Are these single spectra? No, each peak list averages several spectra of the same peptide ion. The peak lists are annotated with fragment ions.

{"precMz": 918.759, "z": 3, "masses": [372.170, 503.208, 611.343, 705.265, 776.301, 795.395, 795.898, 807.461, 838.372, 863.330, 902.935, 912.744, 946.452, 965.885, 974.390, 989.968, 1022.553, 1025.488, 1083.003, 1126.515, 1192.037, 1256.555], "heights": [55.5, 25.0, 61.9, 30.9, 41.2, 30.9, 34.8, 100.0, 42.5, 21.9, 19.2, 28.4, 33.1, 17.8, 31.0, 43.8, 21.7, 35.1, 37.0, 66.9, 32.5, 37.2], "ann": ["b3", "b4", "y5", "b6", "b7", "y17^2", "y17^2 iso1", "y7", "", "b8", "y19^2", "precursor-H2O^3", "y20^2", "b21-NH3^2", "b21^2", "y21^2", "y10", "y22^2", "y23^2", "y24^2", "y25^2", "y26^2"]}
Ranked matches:
1) LEEMSDASSSQGGGHTSAGSAPVPELPR: highly likely
Modifications: none
Intensity explained: 95%
Cleavages seen: 12 of 27

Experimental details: The sample analysed here came from Zea mays. Fragmentation mode: CID.